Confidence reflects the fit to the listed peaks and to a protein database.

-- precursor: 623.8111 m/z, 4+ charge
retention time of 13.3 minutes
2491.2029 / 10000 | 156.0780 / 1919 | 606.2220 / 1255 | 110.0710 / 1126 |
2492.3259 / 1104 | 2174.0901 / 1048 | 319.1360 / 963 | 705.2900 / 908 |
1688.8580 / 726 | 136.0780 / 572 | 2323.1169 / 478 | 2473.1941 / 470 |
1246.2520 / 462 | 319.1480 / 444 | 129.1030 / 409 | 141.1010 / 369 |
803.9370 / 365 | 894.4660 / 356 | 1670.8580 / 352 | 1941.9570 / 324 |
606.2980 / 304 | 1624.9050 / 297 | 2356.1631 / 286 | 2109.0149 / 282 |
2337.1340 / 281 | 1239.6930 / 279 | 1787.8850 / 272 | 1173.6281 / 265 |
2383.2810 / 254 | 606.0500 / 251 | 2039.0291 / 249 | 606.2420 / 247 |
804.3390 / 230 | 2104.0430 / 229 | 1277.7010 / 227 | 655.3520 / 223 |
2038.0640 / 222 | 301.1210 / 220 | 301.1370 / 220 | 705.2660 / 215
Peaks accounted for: 156.08 -> y1; 319.14 -> y2; 606.22 -> y5; 705.29 -> y6; 804.34 -> y7; 606.05 -> y20^4+; 1688.86 -> b14; 894.47 -> b15^2+; 2174.09 -> b19; 2337.13 -> b20; 1239.69 -> b11-CH4SO; 1670.86 -> b14-H2O; 141.10 -> a2; 110.07 -> immonium H; 136.08 -> immonium Y; 606.30 -> y20^4+ isotope
Shortlist:
  APAERM(+15.99)SKFLRHFTVVGDDYH 0.90
PTMs: oxidation on M6
Elemental formula: C111H166N32O32S
Calculated monoisotopic mass: 2491.2067 Da
Precursor mass error: +3.5 ppm
Backbone bonds with an ion: 6 of 20
Organism: Homo sapiens
Observed mass: 2491.215 Da
Residues whose order the peaks leave open: P2-T14, G17-D19

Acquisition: Taxon: Homo sapiens. No enzymatic digestion preceded the measurement of these peptides. MS used: TripleTOF 5600.